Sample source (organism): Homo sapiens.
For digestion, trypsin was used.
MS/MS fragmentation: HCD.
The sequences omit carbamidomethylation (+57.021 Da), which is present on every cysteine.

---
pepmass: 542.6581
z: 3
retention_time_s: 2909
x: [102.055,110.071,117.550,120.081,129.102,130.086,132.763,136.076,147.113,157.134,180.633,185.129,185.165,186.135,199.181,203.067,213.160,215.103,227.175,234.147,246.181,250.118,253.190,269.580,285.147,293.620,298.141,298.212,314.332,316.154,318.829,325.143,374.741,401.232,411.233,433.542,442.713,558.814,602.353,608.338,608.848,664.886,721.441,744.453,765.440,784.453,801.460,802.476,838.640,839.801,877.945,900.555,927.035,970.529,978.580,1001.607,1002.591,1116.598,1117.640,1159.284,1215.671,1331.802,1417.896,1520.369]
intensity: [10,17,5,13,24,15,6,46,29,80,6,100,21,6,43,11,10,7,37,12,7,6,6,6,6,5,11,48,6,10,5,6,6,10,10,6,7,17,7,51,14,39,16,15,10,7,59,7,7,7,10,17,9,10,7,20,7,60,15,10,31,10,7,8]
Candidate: LALLVDTVGPRLSGSK
Confidence: 90%
Alternative assignments: none found
PTMs: none; Formula: C72H128N20O22; Calculated monoisotopic mass: 1624.9512 Da; Matched intensity: 59%; Backbone bonds with an ion: 7 of 15; Measured neutral mass: 1624.952 Da
What each peak is:
y1-H2O 129.102
y1-NH3 130.086
y1 147.113
a2 157.134
b2 185.129
int(LV-CO) 185.165
int(LL-CO) 199.181
int(LV) 213.160
int(VD) 215.103
int(LL) 227.175
y2 234.147
b3 298.212
y8²⁺ 401.232
y12²⁺ 608.338
y13²⁺ 664.886
y8 801.460
y11 1116.598
y12 1215.671